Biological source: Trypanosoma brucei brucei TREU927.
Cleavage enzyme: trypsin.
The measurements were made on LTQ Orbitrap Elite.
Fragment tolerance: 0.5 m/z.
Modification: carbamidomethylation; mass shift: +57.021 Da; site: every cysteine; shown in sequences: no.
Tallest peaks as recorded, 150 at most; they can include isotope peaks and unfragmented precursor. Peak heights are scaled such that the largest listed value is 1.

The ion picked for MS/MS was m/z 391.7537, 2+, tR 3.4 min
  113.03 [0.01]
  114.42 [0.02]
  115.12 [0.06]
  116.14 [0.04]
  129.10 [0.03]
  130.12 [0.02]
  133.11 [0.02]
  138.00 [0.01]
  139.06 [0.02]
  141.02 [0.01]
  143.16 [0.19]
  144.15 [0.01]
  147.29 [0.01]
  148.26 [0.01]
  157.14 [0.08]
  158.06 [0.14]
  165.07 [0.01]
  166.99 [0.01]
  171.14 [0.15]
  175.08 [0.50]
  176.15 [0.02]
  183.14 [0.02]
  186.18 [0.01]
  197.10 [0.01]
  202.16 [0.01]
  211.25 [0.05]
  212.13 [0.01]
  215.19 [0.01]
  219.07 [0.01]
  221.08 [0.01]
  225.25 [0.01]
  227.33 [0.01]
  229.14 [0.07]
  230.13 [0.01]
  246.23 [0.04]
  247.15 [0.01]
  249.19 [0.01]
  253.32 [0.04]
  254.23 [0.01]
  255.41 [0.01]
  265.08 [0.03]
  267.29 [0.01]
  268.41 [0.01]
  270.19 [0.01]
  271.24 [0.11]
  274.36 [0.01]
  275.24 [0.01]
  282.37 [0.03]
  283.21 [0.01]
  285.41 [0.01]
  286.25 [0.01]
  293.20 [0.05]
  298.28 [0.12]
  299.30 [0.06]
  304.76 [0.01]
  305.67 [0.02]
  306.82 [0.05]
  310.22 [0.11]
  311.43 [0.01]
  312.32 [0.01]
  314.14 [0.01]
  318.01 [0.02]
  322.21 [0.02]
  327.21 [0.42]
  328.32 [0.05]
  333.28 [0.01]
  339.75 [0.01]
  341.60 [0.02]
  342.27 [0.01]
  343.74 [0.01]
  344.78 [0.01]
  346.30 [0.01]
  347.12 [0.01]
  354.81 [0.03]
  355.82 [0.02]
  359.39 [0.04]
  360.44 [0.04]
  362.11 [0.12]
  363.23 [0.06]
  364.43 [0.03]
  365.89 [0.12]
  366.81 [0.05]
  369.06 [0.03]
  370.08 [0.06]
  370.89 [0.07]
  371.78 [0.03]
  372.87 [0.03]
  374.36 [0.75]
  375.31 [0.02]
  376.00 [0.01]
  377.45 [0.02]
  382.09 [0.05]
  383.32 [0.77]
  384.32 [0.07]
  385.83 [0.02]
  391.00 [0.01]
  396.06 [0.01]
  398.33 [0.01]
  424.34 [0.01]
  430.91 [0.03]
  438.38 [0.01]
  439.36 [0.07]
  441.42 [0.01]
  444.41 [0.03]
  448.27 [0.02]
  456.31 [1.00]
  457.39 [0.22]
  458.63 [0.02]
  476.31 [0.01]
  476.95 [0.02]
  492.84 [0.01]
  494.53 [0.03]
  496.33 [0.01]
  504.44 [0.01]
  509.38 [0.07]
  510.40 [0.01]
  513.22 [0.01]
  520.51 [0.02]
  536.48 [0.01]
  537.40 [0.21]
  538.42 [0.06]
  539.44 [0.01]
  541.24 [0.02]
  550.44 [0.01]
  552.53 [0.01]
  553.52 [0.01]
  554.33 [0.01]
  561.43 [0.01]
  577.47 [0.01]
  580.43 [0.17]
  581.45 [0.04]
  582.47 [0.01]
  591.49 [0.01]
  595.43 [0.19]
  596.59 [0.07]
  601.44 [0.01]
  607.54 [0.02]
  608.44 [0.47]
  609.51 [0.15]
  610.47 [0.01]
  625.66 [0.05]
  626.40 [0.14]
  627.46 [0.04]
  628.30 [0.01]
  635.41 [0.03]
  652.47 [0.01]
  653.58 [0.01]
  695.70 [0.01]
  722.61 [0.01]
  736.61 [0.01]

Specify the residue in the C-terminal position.
R (arginine).

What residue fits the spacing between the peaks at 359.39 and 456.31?
For a gap of 96.92, the match is proline (P), with residue mass 97.05.

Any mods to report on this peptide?
None to report.

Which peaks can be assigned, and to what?
143.16 a2, 157.14 y1-H2O, 158.06 y1-NH3, 171.14 b2, 175.08 y1, 246.23 y2, 310.22 b3-NH3, 327.21 b3, 359.39 y3, 456.31 y4, 457.39 y4 iso1, 509.38 a5, 537.40 b5, 538.42 b5 iso1, 580.43 a6, 595.43 y5-NH3, 596.59 y5-NH3 iso1, 608.44 b6, 609.51 b6 iso1

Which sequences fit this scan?
- GLRPIAR (confidence 98%)

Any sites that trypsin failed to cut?
The peptide contains none.